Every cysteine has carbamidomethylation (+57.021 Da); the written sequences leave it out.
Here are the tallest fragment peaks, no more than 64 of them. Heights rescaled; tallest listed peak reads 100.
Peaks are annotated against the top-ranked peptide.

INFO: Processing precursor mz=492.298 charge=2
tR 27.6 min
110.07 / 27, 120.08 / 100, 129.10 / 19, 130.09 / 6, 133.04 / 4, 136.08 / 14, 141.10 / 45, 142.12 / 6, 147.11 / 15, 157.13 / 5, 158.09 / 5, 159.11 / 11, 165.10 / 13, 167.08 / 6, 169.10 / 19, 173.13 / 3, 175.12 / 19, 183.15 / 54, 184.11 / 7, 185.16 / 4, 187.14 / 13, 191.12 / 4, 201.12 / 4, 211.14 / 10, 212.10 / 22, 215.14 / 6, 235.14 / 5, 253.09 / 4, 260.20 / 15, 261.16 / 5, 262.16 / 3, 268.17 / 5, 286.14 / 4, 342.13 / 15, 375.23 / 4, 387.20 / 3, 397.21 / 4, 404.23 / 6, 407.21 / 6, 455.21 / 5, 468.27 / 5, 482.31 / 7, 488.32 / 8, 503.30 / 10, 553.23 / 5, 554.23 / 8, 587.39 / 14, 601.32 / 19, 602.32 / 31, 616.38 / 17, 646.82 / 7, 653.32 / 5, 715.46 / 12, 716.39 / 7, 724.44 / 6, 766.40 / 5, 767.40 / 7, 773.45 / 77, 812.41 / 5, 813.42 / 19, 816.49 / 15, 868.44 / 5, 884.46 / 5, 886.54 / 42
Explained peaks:
773.45,y7
183.15,a2
886.54,y8
175.12,y1
587.39,y5
211.14,b2
488.32,y4
268.17,b3
158.09,y1-NH3
286.14,internal-GEV
397.21,b4
Rank 1: PLGEVVTLR - 99%
Molecular formula: C44H78N12O13; Theoretical neutral mass: 982.5811 Da; Intensity explained: 28%; Bonds covered: 6 of 8; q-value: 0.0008; Neutral mass: 982.581 Da; Order not shown by the fragments: V6-L8

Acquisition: Species: Homo sapiens. The sample: strain: primary bone marrow mesenchymal stem cells; material: extracellular vesicles from conditioned medium; treatment: 3D dynamic aggregate culture; medium: alpha-MEM with 10% EV-depleted fetal bovine serum; extract: PEG precipitation, S-trap digest, high pH reversed-phase fractionation. The digestion used trypsin. Data acquired on Q Exactive HF.